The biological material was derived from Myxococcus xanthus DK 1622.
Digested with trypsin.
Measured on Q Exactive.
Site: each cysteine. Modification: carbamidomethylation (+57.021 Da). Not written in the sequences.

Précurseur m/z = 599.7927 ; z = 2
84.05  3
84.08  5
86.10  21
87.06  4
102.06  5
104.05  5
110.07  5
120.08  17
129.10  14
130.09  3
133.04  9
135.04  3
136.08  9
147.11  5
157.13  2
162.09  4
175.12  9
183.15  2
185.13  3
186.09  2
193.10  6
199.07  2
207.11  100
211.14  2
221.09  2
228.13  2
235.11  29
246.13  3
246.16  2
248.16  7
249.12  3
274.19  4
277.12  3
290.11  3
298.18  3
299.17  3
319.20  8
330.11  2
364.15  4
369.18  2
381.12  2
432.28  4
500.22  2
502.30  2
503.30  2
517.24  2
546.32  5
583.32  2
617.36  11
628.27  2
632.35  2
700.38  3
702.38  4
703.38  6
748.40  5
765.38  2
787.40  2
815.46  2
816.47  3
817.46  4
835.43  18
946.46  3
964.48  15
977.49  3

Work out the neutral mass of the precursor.
First m/z − 1.00728, then × 2: 1197.571 Da.

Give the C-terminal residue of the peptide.
Lysine, i.e. K.

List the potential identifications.
1. SFESMANLATK (0.99)

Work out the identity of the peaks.
E-H2O immonium (84.05), K-NH3 immonium (84.08), L/I immonium (86.10), N immonium (87.06), E immonium (102.06), M immonium (104.05), F immonium (120.08), y1-H2O (129.10), y1-NH3 (130.09), y1 (147.11), internal-LA-CO (157.13), internal-LA (185.13), internal-AN (186.09), a2 (207.11), internal-NL (228.13), b2 (235.11), y2 (248.16), internal-FE-CO (249.12), internal-FE (277.12), internal-ANL (299.17), y3 (319.20), b3 (364.15), y4 (432.28), y5 (546.32), y6 (617.36), y7 (748.40), y8 (835.43), y9-H2O (946.46), y9 (964.48)

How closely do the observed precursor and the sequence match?
Using the theoretical m/z of 599.7923, one obtains an error of +0.7 ppm.